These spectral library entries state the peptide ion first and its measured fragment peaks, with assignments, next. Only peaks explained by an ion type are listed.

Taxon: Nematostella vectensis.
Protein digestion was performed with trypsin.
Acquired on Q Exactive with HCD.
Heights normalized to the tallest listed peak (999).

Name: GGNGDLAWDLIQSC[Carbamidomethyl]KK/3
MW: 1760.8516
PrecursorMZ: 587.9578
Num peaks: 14
129.102 999 y1-H2O
130.086 302 y1-NH3
147.113 406 y1
159.091 514 W immonium
496.265 172 y8++
522.270 335 y4
624.825 442 y10++
625.326 531 y10++ M+1
650.330 398 y5
681.364 332 y11++
763.414 312 y6
876.496 164 y7
991.526 428 y8
1177.599 308 y9
Reliability: 0.99

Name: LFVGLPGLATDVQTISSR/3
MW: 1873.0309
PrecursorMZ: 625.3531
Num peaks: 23
155.081 417 PG internal
175.119 234 y1
228.134 190 VQ internal
233.165 896 a2
261.160 659 b2
268.166 353 GLP internal
304.166 208 FVG internal
339.202 191 PGLA internal
349.183 566 y3
417.248 210 b4
462.269 450 y4
555.277 577 PGLATD internal
563.314 998 y5
663.854 490 y13-H2O++
672.858 380 y13++
673.361 387 y6-H2O
674.346 202 y6-NH3
684.406 182 b7
691.372 999 y6
790.441 460 y7
905.469 402 y8
1006.514 475 y9
1077.552 269 y10
Reliability: 0.99

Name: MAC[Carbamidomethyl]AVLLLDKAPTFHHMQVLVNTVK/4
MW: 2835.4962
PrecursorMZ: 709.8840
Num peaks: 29
203.085 694 b2
204.081 217 AC[Carbamidomethyl]-CO internal
213.159 190 VL internal
232.075 441 AC[Carbamidomethyl] internal
284.197 224 AVL internal
303.112 274 AC[Carbamidomethyl]A internal
331.144 702 C[Carbamidomethyl]AV internal
363.115 378 b3
444.228 219 C[Carbamidomethyl]AVL internal
461.271 182 y4
584.831 451 y10++
653.356 217 y11++
731.070 237 y19+++
768.769 216 y20+++
801.791 389 y21+++
825.467 497 y22+++
825.942 989 y14++
861.462 618 y15++
878.812 999 y23+++
900.549 220 y8
902.494 588 y24+++
925.499 299 y16++
926.009 437 y16++ M+1
983.017 461 y17++
1031.588 470 y9
1039.565 604 y18++
1096.100 322 y19++
1152.647 251 y20++
1168.646 275 y10
Reliability: 0.99

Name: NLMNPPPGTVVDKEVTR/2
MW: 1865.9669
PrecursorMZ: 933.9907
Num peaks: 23
175.119 61 y1
195.113 51 PP internal
200.139 376 a2
228.134 354 b2
246.091 93 MN internal
359.175 214 b3
375.235 50 y3
473.218 82 b4
600.836 123 y11++
632.373 238 y5
649.359 540 y12++
688.877 50 y13-H2O++
697.885 999 y13++
746.391 65 y14-NH3++
746.893 68 y14-NH3++ M+1
846.466 43 y7
925.480 59 parent-NH3++
925.987 81 parent-NH3++ M+1
1200.658 202 y11
1297.712 331 y12
1394.766 530 y13
1508.798 65 y14
1509.792 79 y14 M+1
Reliability: 0.99